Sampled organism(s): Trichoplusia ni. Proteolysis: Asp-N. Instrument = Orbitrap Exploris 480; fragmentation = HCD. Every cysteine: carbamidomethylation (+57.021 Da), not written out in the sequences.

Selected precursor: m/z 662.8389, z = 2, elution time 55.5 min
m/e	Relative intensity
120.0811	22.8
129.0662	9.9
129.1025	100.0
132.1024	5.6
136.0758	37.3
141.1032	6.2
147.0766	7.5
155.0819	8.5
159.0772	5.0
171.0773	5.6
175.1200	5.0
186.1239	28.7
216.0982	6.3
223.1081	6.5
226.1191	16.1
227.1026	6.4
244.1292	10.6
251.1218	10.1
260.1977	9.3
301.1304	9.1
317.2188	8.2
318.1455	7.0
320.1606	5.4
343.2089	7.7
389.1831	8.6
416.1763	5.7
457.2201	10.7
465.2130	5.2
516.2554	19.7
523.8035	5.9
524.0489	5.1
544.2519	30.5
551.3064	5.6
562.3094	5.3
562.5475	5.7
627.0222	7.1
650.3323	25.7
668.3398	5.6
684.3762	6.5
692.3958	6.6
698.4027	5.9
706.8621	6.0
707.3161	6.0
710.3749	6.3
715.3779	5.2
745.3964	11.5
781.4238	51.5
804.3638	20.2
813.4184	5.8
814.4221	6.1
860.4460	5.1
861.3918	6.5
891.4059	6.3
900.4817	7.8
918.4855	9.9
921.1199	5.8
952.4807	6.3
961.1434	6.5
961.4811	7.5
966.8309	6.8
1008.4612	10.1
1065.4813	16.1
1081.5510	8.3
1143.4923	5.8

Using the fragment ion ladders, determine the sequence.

With m/z 662.8389 and charge 2+, the precursor has a neutral mass of 1323.663 Da.

Reading from the C-terminal end, the y series starts at water plus a proton (19.018):
y1 132.1024: +113.0846 = L/I
y2 260.1977: +128.0953 = K
y3 317.2188: +57.0211 = G
y? 684.3762: +367.1574 = a gap (residues unknown)
y? 781.4238: +97.0476 = P
y? 918.4855: +137.0617 = H
y? 1081.5510: +163.0655 = Y
What remains between the final y ion and the whole peptide (MH+)? 243.12 = a gap that may be D + K, or G + W, or R + S (this step gives no order)

Reading from the N-terminal end, the b series starts at a proton (1.007):
b2 244.1292: +243.1219 = a gap that may be D + K, or R + S (this step gives no order)
b4 544.2519: +300.1227 = a gap that may be H + Y, or N + W (this step gives no order)
b? 861.3918: +317.1399 = a gap (residues unknown)
b? 1008.4612: +147.0694 = F
b? 1065.4813: +57.0201 = G
Gap between the last b ion and the whole peptide (MH+, less water): 241.18 = a gap that may be K + L/I (this step gives no order)

b 861.3918 plus y 684.3762 differs from the neutral mass plus two protons by 220.09 = a gap that may be G + Y (this step gives no order)

Combined: <gap 243.1219>YHP<gap 220.09>FGKL. These steps give only the mass of each gap. L stands for leucine or isoleucine, which have the same mass.

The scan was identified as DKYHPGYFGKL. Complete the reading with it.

DK weighs 243.122, for the gap of 243.1219.
GY weighs 220.085, for the gap of 220.09.
Peptide mass: 1323.661 Da (calculated).

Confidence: 99%
Fragment ions: 120.08 -> Imm-F; 132.10 -> y1; 136.08 -> Imm-Y; 226.12 -> b2-H2O; 227.10 -> b2-NH3; 244.13 -> b2; 260.20 -> y2; 317.22 -> y3; 318.15 -> int. PGY; 389.18 -> b3-H2O; 465.21 -> int. PGYF; 516.26 -> a4; 544.25 -> b4; 650.33 -> int. PGYFGK; 684.38 -> y6; 781.42 -> y7; 861.39 -> b7; 918.49 -> y8; 1008.46 -> b8; 1065.48 -> b9; 1081.55 -> y9